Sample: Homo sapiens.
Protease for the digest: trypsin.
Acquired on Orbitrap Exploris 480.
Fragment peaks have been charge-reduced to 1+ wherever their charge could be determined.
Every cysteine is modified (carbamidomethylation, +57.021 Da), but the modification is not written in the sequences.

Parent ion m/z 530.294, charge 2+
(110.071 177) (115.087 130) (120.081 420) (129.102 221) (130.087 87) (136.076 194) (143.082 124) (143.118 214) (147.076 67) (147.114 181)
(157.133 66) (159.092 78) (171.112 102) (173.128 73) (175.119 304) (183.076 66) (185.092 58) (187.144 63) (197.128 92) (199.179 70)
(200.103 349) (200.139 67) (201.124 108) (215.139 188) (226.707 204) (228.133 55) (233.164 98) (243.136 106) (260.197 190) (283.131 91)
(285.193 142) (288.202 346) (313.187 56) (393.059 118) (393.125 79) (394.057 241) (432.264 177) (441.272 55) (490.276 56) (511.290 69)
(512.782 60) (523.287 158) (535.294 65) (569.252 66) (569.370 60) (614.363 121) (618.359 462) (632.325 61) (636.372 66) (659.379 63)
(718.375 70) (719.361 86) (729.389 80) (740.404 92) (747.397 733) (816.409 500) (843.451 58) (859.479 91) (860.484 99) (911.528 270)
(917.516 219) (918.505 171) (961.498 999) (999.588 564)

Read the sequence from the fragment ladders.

The precursor m/z of 530.294 at charge 2+ translates to a neutral mass of 1058.573 Da.

Stepping through the y ions from the C-terminus, beginning from water plus a proton (19.018):
y1 175.119: +156.101 = R
y2 288.202: +113.083 = L/I
y? 618.359: +330.157 = an unassigned stretch
y? 747.397: +129.038 = E
y? 860.484: +113.087 = L/I
y? 917.516: +57.032 = G
The gap from the last y ion to the whole peptide (MH+) is 142.06, which corresponds to perhaps A + A

The b series goes from the N-terminus, and its starting value is a proton (1.007):
b2 143.082: +142.075 = perhaps A + A
b3 200.103: +57.021 = G
b4 313.187: +113.084 = L/I

The steps fix (142.075 Da)GLE(330.157 Da)LR, where a mass stands for residues that they leave open. Any L could be I.

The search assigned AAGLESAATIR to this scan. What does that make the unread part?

AA weighs 142.074, for the gap of 142.075.
SAAT weighs 330.154, for the gap of 330.157.
Calculated mass 1058.572 Da; observed 1058.573 Da.

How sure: 99%
Ion assignments:
  115.087 a2
  143.082 b2
  175.119 y1
  200.103 b3
  285.193 a4
  288.202 y2
  313.187 b4
  618.359 y6
  729.389 y7-H2O
  747.397 y7
  843.451 y8-NH3
  860.484 y8
  917.516 y9